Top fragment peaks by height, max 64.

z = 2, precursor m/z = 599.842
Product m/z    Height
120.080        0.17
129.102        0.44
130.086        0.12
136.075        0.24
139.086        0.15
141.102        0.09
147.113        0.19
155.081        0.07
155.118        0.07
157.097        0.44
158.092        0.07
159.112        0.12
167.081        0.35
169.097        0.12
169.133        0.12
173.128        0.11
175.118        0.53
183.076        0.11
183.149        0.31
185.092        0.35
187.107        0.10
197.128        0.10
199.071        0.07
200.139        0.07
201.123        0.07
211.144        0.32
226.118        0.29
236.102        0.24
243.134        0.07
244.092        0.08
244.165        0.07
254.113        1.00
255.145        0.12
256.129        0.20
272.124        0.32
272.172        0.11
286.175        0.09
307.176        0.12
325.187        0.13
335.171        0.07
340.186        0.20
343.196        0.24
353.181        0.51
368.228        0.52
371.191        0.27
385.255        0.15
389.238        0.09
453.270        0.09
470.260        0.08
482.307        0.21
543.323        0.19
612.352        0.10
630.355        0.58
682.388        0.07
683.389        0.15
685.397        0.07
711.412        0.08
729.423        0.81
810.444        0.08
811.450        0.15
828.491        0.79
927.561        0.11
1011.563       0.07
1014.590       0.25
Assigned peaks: y1 (175.118); y3 (385.255); y5 (543.323); y6 (630.355); y7 (729.423); y8 (828.491); y9 (927.561); y10 (1014.590); b2 (185.092); b3 (272.124); b4 (371.191); b5 (470.260); y1-NH3 (158.092); y3-NH3 (368.228); y7-H2O (711.412); b2-H2O (167.081); b3-H2O (254.113); b4-H2O (353.181); a2 (157.097); a4 (343.196); SV-CO internal (159.112); SV-H2O internal (169.097); PI-CO internal (183.149); SV internal (187.107); PI internal (211.144); GTP internal (256.129); SVV internal (286.175)
ID: [Delta:H(2)C(2)]-ASSVVVSGTPIR
Match probability: 0.85
Other possibilities: nothing close
Mods: an acetaldehyde adduct on the N-terminus | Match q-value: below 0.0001 | Source protein: Fumarylacetoacetase (FAH, P16930) | Protein positions: 163-174 | Species: Homo sapiens | Neutral mass: 1197.669 Da | Residues the ladder does not order: A1-S2, G8-T9, P10-I11

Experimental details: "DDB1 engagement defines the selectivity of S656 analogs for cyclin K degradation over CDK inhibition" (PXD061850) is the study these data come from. The biological material was derived from Homo sapiens. The study characterises S656, a molecular glue degrader that drives CRL4-dependent degradation of cyclin K, found in a phenotypic screen of primary acute myeloid leukemia specimens. Whole-proteome mass spectrometry compared OCI-AML5 cells treated for 5 hours with 8 µM S656 or DMSO vehicle in biological triplicate. Sample conditions: strain: OCI-AML5; material: cells. The protein sample was treated with trypsin for digestion. Precursors were fragmented using HCD; instrument: Q Exactive HF.